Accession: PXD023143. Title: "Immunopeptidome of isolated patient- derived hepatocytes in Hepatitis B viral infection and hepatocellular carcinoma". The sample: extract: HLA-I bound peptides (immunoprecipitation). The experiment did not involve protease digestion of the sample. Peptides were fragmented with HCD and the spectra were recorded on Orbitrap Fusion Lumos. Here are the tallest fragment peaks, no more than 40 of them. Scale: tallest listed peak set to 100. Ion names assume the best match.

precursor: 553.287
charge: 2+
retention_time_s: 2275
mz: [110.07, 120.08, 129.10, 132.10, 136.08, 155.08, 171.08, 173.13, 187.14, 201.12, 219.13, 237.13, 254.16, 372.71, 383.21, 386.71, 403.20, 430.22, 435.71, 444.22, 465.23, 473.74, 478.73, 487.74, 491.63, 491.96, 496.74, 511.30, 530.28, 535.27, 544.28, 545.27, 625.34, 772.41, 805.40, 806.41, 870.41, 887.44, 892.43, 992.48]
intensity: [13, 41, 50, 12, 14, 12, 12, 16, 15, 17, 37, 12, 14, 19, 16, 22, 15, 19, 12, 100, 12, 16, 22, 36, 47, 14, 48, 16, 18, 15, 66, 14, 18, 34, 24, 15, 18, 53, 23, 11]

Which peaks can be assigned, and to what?
120.08 [immonium F]; 132.10 [y1]; 201.12 [y2-18]; 219.13 [y2]; 237.13 [b2-17]; 254.16 [b2]; 383.21 [b3]; 386.71 [b6(2+)]; 435.71 [b7-17(2+)]; 444.22 [b7(2+)]; 478.73 [b8-18(2+)]; 487.74 [b8(2+)]; 511.30 [b4]; 544.28 [p-18(2+)]; 625.34 [b5]; 772.41 [b6]; 870.41 [b7-17]; 887.44 [b7]

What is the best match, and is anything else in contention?
RPEKNFDSL [0.99]

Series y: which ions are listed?
y1 and y2.

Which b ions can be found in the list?
b2, b3, b4, b5, b6, b7 and b8.